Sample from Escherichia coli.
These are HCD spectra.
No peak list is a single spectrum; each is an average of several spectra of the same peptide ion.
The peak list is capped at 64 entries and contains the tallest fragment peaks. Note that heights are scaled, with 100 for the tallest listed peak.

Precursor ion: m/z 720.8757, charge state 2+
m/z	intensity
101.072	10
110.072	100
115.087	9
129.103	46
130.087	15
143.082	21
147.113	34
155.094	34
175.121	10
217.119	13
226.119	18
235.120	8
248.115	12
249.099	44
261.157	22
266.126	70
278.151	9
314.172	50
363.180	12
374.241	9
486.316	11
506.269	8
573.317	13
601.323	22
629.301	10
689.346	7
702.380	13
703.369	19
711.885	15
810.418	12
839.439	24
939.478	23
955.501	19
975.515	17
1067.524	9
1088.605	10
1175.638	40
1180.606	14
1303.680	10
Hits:
#1 HQSITTAAEQLNK: 99%
Mods: none
Calculated monoisotopic mass: 1439.7369 Da
Matched intensity: 66%
Backbone bonds with an ion: 10 of 12
Annotation: 101.072 immonium Q | 110.072 immonium H | 115.087 internal AA-CO | 129.103 y1-H2O+ | 130.087 y1-NH3+ | 143.082 internal AA | 147.113 y1+ | 248.115 b2-H2O+ | 249.099 b2-NH3+ | 261.157 y2+ | 266.126 b2+ | 374.241 y3+ | 702.380 y6+ | 711.885 parent-H2O++ | 810.418 b8+ | 939.478 b9+ | 975.515 y9+ | 1067.524 b10+ | 1088.605 y10+ | 1175.638 y11+ | 1180.606 b11+ | 1303.680 y12+